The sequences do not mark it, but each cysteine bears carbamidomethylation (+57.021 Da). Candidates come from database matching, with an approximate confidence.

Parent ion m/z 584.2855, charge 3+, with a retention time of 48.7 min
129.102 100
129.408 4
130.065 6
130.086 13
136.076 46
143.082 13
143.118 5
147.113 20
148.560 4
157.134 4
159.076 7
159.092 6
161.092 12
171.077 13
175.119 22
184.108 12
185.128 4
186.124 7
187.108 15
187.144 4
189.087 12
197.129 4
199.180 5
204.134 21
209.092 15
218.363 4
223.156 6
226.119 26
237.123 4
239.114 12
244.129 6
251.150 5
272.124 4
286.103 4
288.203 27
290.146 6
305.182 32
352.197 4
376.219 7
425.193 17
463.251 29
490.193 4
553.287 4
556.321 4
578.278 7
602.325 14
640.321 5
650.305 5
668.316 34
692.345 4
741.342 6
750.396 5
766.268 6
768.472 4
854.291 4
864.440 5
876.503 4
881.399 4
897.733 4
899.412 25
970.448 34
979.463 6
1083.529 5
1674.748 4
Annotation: 147.113 y1 +K; 204.134 y2 +G; 305.182 y3 +T; 376.219 y4 +A; 463.251 y5 +S; 578.278 y6 +D; 741.342 y7 +Y; 899.412 y9 +GT; 970.448 y10 +A; 1083.529 y11 +I; 244.129 b2 +DK; 668.316 b5 +WTH; 129.102 y1-H2O; 130.086 y1-NH3; 186.124 y2-H2O; 187.108 y2-NH3; 881.399 y9-H2O; 226.119 b2-H2O; 650.305 b5-H2O; 640.321 a5; 157.134 int. IA-CO; 159.076 int. GT; 185.128 int. IA; 223.156 int. HI-CO; 239.114 int. TH; 251.150 int. HI; 352.197 int. THI; 425.193 int. WTH; 553.287 int. KWTH; 136.076 Imm-Y; 159.092 Imm-W
Shortlist:
#1 DKWTHIAGTYDSATGK, 99%
Modifications: none; Formula: C77H115N21O26; Theoretical neutral mass: 1749.8322 Da; Share of listed intensity explained: 67%; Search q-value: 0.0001; Measured neutral mass: 1749.835 Da; Residues the ladder does not order: D1-K2, W3-H5, G8-T9

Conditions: Digestion of the proteins employed trypsin. The mass spectrometer was Q Exactive.